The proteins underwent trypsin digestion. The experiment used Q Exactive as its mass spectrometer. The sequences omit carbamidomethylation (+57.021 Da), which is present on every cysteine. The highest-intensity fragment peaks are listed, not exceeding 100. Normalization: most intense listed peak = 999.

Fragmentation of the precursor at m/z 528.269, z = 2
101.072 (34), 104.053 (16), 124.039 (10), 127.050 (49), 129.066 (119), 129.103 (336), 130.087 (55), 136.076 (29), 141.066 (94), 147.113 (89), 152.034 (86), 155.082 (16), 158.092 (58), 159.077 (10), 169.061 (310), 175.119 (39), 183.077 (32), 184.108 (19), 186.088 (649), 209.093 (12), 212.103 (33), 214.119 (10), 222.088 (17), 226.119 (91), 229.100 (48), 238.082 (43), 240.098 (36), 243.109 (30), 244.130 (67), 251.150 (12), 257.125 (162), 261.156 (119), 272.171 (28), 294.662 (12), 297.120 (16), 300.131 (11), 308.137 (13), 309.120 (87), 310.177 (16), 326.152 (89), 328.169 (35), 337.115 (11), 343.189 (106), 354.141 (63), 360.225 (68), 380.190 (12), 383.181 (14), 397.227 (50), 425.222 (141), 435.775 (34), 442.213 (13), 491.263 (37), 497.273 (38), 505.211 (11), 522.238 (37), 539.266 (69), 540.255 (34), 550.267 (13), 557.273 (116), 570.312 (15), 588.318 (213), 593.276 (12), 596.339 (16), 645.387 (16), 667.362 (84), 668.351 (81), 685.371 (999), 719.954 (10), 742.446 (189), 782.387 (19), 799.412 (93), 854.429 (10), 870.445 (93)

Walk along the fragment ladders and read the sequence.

The precursor at m/z 528.269 with charge 2+ has a neutral mass of 1054.523 Da.

Beginning at water plus a proton (19.018), read the y ions from the C-terminus:
y1 147.113: +128.095 = K
y2 261.156: +114.043 = N
y3 360.225: +99.069 = V
y4 491.263: +131.038 = M
y5 588.318: +97.055 = P
y6 685.371: +97.053 = P
y7 799.412: +114.041 = N
y8 870.445: +71.033 = A
Gap between the last y ion and the whole peptide (MH+): 185.09 = a mass that would fit A + N, or G + Q

b ions read from the N-terminal end; the starting point is a proton (1.007):
b2 186.088: +185.081 = a mass that would fit A + N, or G + Q
b3 257.125: +71.037 = A

Combined: <gap 185.081>ANPPMVNK. These steps give only the mass of each gap.

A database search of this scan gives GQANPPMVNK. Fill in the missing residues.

GQ accounts for the 185.081 gap (calc. 185.080).
Total: 1054.523 Da calculated, 1054.523 Da from the precursor.

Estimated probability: 99%
Matched peaks: 147.113: y1 +K, 261.156: y2 +N, 360.225: y3 +V, 491.263: y4 +M, 588.318: y5 +P, 294.662: y5(2+), 685.371: y6 +P, 343.189: y6(2+), 799.412: y7 +N, 870.445: y8 +A, 186.088: b2 +GQ, 257.125: b3 +A, 129.103: y1-H2O, 130.087: y1-NH3, 244.130: y2-NH3, 782.387: y7-NH3, 169.061: b2-NH3, 240.098: b3-NH3, 354.141: b4-NH3, 158.092: a2, 184.108: internal NP-CO, 212.103: internal NP, 214.119: internal VN, 229.100: internal PM, 326.152: internal PPM, 328.169: internal PMV, 380.190: internal ANPP, 425.222: internal PPMV, 442.213: internal PMVN, 539.266: internal PPMVN, 101.072: imm. Q, 104.053: imm. M